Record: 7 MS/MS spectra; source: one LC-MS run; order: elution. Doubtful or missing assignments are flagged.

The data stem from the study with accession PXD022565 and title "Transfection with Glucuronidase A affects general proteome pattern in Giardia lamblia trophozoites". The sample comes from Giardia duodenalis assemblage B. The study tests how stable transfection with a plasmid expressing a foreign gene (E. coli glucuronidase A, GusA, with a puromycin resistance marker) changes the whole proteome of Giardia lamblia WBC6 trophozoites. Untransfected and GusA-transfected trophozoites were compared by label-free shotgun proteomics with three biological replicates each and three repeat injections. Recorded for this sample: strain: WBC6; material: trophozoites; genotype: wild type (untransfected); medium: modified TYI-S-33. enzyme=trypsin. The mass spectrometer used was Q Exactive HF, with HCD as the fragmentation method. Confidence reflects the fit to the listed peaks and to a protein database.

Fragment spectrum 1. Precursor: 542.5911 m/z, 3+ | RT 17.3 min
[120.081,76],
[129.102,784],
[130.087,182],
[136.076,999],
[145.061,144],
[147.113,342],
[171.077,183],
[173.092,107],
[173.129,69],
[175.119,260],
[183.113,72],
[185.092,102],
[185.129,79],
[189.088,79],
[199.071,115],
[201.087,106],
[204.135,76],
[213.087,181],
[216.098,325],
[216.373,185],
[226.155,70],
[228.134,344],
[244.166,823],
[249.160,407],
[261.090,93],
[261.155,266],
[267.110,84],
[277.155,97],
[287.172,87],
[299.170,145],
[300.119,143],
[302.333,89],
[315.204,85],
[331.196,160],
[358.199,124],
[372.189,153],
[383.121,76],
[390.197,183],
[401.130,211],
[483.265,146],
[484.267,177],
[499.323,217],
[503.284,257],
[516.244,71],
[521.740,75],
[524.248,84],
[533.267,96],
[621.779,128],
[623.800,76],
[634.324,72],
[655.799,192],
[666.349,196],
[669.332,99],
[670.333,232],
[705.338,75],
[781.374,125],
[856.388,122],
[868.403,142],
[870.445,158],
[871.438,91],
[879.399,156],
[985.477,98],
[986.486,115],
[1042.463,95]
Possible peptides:
1. SGAVPPSYM[+15.9949]DKEEAK at M+1, low, 55%
Observed mass: 1624.751 Da (M+1 peak)
Identified fragments:
* 147.113 = y1
* 655.799 = y11^2
* 705.338 = y12^2
* 145.061 = b2
* 216.098 = b3
* 129.102 = y1-H2O
* 130.087 = y1-NH3
* 623.800 = y11-CH4SO^2
* 136.076 = imm Y

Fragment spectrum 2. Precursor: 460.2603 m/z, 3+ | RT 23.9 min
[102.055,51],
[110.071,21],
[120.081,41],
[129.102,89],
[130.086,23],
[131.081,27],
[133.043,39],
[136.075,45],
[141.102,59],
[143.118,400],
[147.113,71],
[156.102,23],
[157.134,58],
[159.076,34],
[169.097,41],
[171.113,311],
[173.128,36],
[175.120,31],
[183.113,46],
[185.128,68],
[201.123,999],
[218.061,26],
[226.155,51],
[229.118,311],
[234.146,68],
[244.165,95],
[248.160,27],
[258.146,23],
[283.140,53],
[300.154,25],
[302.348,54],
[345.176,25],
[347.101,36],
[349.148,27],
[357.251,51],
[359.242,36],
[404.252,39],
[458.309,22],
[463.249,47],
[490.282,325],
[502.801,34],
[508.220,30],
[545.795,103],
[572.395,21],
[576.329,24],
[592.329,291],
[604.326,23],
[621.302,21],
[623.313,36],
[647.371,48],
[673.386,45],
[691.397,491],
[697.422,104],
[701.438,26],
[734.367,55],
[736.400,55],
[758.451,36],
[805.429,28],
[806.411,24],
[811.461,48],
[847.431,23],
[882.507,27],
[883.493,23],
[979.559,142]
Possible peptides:
1. VAVEPANPKDLPK at M+1, high, 90%
Share of listed intensity explained: 36%
Bonds covered: 8 of 12
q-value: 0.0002
Source protein: Protein Translation Elongation factor 2 (EF-2) (QR46_1356, A0A132NX19)
Protein positions: 541-553
Observed mass: 1377.759 Da (M+1 peak)
Identified fragments:
* 147.113 = y1
* 244.165 = y2
* 357.251 = y3
* 697.422 = y6
* 811.461 = y7
* 882.507 = y8
* 979.559 = y9
* 490.282 = y9^2
* 171.113 = b2
* 129.102 = y1-H2O
* 130.086 = y1-NH3
* 226.155 = y2-H2O
* 545.795 = y10-H2O^2
* 143.118 = a2
* 283.140 = internal PAN
* 300.154 = internal AVE
* 623.313 = internal PANPKD
* 102.055 = imm E

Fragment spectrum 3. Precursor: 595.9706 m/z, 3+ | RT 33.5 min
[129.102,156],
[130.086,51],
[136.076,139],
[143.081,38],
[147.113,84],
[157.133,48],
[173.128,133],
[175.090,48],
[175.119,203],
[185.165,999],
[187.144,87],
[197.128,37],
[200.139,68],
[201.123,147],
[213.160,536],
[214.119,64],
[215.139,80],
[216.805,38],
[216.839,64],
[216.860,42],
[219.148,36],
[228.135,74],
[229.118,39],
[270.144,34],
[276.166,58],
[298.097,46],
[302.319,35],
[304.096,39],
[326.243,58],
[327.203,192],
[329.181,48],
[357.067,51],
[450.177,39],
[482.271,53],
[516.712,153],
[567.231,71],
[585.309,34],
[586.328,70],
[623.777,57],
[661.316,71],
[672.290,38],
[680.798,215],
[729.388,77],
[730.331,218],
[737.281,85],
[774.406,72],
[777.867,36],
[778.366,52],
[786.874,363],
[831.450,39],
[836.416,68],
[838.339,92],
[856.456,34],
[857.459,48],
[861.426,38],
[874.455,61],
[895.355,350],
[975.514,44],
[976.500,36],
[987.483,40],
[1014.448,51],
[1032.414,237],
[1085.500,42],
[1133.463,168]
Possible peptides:
1. LVLVNLTHGTGTEC[+57.0215]DR at M+1, very high, 99%
Share of listed intensity explained: 69%
Bonds covered: 12 of 15
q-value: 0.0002
Observed mass: 1784.890 Da (M+1 peak)
Identified fragments:
* 175.119 = y1
* 450.177 = y3
* 737.281 = y6
* 838.339 = y7
* 895.355 = y8
* 1032.414 = y9
* 516.712 = y9^2
* 1133.463 = y10
* 567.231 = y10^2
* 623.777 = y11^2
* 680.798 = y12^2
* 730.331 = y13^2
* 786.874 = y14^2
* 836.416 = y15^2
* 213.160 = b2
* 326.243 = b3
* 672.290 = y12-NH3^2
* 777.867 = y14-H2O^2
* 778.366 = y14-NH3^2
* 185.165 = a2
* 187.144 = internal LT-CO
* 197.128 = internal LT-H2O
* 200.139 = internal NL-CO
* 214.119 = internal VN
* 215.139 = internal LT
* 228.135 = internal NL
* 327.203 = internal LVN
* 329.181 = internal NLT

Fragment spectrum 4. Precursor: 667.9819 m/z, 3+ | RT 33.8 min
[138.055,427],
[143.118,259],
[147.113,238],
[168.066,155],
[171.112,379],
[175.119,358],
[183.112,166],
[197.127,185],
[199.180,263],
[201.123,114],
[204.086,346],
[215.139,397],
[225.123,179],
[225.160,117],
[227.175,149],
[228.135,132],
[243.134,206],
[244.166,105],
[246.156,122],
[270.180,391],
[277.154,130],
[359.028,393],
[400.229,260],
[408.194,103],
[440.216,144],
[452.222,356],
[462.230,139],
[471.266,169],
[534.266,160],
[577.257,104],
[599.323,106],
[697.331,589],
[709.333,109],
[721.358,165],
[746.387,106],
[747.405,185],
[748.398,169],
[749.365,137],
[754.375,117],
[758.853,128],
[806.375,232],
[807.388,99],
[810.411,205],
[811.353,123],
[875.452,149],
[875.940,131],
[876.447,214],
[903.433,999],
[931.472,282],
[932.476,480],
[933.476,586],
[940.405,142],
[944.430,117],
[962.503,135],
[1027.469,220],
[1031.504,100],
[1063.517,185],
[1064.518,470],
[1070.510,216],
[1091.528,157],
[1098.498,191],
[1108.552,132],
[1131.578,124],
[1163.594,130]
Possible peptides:
1. RYDVYIC[+57.0215]GAPGC[+57.0215]TIEAR at M+1, very high, 99%
Share of listed intensity explained: 27%
Bonds covered: 10 of 16
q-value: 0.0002
Observed mass: 2000.924 Da (M+1 peak)
Identified fragments:
* 175.119 = y1
* 246.156 = y2
* 749.365 = y6
* 806.375 = y7
* 903.433 = y8
* 452.222 = y8^2
* 1031.504 = y10
* 534.266 = b4
* 697.331 = b5
* 810.411 = b6
* 1027.469 = b8
* 1098.498 = b9
* 1070.510 = a9

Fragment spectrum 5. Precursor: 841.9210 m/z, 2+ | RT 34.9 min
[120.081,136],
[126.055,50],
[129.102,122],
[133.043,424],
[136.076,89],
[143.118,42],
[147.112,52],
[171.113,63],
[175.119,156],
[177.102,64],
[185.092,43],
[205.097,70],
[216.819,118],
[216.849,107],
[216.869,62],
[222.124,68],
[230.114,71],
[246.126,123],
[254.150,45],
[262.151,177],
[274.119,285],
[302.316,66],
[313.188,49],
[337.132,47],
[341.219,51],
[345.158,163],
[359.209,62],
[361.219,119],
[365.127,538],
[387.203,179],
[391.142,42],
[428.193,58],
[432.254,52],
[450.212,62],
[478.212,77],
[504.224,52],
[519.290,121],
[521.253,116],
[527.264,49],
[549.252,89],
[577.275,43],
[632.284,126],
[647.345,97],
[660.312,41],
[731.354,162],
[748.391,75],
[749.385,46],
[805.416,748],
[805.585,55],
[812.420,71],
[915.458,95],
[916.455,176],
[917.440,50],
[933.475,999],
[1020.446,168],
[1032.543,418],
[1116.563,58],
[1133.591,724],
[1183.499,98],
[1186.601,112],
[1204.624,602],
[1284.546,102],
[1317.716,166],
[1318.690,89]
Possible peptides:
1. GFC[+57.0215]LATVQGTQSAVSR at M+1, very high, 99%
Share of listed intensity explained: 77%
Bonds covered: 14 of 15
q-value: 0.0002
Observed mass: 1681.827 Da (M+1 peak)
Identified fragments:
* 175.119 = y1
* 262.151 = y2
* 361.219 = y3
* 432.254 = y4
* 519.290 = y5
* 647.345 = y6
* 748.391 = y7
* 805.416 = y8
* 933.475 = y9
* 1032.543 = y10
* 1133.591 = y11
* 1204.624 = y12
* 1317.716 = y13
* 205.097 = b2
* 365.127 = b3
* 478.212 = b4
* 549.252 = b5
* 915.458 = y9-H2O
* 916.455 = y9-NH3
* 1116.563 = y11-NH3
* 1186.601 = y12-H2O
* 632.284 = b6-H2O
* 731.354 = b7-H2O
* 177.102 = a2
* 337.132 = a3
* 521.253 = a5
* 143.118 = internal AV-CO
* 171.113 = internal AV
* 230.114 = internal TQ
* 246.126 = internal C[+57.0215]L-CO
* 274.119 = internal C[+57.0215]L
* 345.158 = internal C[+57.0215]LA
* 120.081 = imm F
* 133.043 = imm C(cam)

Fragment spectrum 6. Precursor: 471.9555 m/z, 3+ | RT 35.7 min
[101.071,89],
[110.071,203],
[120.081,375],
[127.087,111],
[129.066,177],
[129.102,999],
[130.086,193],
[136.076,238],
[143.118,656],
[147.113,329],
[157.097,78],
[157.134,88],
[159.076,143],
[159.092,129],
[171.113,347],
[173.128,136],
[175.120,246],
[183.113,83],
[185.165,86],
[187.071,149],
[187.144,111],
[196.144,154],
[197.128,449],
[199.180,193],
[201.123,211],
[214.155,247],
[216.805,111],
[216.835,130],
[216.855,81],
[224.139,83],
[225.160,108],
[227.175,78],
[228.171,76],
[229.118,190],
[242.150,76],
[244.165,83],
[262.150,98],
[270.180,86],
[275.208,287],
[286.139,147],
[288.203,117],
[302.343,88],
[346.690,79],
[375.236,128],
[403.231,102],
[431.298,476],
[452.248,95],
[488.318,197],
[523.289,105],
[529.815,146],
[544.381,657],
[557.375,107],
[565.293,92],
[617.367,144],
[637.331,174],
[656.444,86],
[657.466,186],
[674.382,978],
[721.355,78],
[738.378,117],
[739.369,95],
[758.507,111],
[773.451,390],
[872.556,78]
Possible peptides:
1. QILDANTLIGVKK at M+1, very high, 99%
Share of listed intensity explained: 37%
Bonds covered: 9 of 12
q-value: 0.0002
Source protein: T-complex protein 1 subunit eta (QR46_4225, A0A132NPW7)
Protein positions: 197-209
Observed mass: 1412.845 Da (M+1 peak)
Identified fragments:
* 147.113 = y1
* 275.208 = y2
* 431.298 = y4
* 544.381 = y5
* 657.466 = y6
* 758.507 = y7
* 872.556 = y8
* 529.815 = y10^2
* 242.150 = b2
* 129.102 = y1-H2O
* 130.086 = y1-NH3
* 224.139 = b2-H2O
* 452.248 = b4-H2O
* 523.289 = b5-H2O
* 637.331 = b6-H2O
* 738.378 = b7-H2O
* 739.369 = b7-NH3
* 101.071 = a1
* 214.155 = a2
* 270.180 = internal IGV

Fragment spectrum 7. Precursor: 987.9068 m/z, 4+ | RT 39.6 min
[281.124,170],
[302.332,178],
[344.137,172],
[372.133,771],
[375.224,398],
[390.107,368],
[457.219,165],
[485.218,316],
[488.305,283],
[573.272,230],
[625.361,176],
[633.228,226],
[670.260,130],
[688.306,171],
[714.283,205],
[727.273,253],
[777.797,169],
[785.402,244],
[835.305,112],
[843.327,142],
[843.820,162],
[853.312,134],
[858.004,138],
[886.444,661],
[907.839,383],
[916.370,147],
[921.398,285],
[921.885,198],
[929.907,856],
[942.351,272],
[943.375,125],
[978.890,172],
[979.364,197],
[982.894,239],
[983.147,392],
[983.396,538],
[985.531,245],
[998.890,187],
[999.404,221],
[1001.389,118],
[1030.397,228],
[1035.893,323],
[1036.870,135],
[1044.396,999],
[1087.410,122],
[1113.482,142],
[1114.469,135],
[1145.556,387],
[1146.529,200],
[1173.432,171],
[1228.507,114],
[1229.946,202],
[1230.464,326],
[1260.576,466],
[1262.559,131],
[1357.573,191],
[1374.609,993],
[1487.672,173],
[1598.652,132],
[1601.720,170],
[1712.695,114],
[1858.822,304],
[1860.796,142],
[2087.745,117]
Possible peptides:
1. NDC[+57.0215]KDGYYANHDTMEC[+57.0215]LPC[+57.0215]NINDC[+57.0215]VTC[+57.0215]HLIDK at M+3, very high, 99%
Share of listed intensity explained: 69%
Bonds covered: 19 of 31
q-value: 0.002
Observed mass: 3947.598 Da (M+3 peak)
Identified fragments:
* 375.224 = y3
* 488.305 = y4
* 625.361 = y5
* 785.402 = y6
* 886.444 = y7
* 1145.556 = y9
* 573.272 = y9^2
* 1260.576 = y10
* 1374.609 = y11
* 1601.720 = y13
* 1858.822 = y15
* 929.907 = y15^2
* 390.107 = b3
* 633.228 = b5
* 853.312 = b7
* 1087.410 = b9
* 727.273 = b12^2
* 777.797 = b13^2
* 843.327 = b14^2
* 907.839 = b15^2
* 1044.396 = b17^2
* 1229.946 = b20^2
* 858.004 = b21^3
* 1357.573 = y11-NH3
* 921.398 = y15-NH3^2
* 835.305 = b7-H2O
* 1035.893 = b17-NH3^2
* 982.894 = prec-NH3^4
* 372.133 = internal PC[+57.0215]N
* 485.218 = internal LPC[+57.0215]N
* 714.283 = internal PC[+57.0215]NIND
* 983.147 = prec-NH3^4+i
* 983.396 = prec-NH3^4+2i